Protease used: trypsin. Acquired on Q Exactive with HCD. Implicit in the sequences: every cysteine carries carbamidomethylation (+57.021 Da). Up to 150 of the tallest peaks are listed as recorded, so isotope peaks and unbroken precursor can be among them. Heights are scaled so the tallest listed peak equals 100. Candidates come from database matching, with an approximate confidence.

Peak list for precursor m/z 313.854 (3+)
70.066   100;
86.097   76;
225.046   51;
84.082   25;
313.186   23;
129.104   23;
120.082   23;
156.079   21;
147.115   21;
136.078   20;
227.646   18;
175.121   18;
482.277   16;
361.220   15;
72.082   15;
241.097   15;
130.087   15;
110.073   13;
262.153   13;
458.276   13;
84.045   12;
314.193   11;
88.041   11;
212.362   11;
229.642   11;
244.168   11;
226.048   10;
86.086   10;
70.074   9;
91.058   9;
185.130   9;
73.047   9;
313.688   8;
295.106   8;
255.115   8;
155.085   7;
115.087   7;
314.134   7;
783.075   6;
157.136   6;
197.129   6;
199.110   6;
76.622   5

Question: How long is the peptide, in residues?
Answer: Length: 8 residues.

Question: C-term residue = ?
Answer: Arginine, written R.

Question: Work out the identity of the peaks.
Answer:
175.12	y_1 +R
262.15	y_2 +S
361.22	y_3 +V
458.28	y_4 +P
229.64	y_4++
482.28	b_4
255.12	b_2-NH3
88.04	a_1
197.13	int PV
70.07	imm P
72.08	imm V
86.10	imm L/I

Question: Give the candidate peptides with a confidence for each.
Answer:
1) DRPLPVSR [very strong]

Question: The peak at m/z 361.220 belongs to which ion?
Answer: m/z 361.220 is labelled y_3, which refers to the last 3 residues (VSR), charge 1+.

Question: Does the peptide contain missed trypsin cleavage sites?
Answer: Missed sites: 0.

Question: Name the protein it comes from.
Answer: Proteasome subunit alpha type-1 (PSMA1, P25786), residues 100 to 107.

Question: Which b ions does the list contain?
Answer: b4.